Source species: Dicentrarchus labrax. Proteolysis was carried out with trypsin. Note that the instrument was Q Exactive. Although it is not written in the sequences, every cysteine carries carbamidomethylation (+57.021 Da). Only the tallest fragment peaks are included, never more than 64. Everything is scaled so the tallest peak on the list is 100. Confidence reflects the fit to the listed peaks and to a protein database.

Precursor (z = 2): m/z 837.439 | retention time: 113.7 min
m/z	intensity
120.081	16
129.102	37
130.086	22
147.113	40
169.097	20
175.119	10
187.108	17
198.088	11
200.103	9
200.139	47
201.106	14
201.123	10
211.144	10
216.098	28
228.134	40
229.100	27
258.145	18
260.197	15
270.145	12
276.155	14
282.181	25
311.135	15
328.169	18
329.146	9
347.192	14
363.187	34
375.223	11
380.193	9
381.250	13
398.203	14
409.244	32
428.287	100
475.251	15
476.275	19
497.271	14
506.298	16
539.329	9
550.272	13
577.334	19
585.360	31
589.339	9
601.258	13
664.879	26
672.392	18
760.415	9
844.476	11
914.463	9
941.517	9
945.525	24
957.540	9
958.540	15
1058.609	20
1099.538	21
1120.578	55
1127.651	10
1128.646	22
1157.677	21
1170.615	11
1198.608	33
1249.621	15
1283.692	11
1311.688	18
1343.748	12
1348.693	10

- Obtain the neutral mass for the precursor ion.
  1672.863 Da, calculated as (m/z − 1.00728) × 2.

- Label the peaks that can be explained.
  147.11 (y1), 129.10 (y1-H2O), 363.19 (y3), 1198.61 (b11), 664.88 (y12(2+)), 130.09 (y1-NH3), 1099.54 (b10), 476.28 (y4), 1311.69 (b12), 258.15 (y2-H2O), 276.16 (y2), 550.27 (b10(2+)), 1170.62 (a11), 1283.69 (a12), 914.46 (b8), 760.42 (y7)

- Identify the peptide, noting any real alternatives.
  1) TEDLRDAINAVISEK: 0.99
Further peaks fit a co-eluting peptide: NITSVVLTTASPIIDK, 2+, precursor 836.48. Ions: 228.13 (b2), 375.22 (y3), 585.36 (y5), 672.39 (y6), 844.48 (y8), 945.53 (y9), 1058.61 (y10), 1157.68 (y11)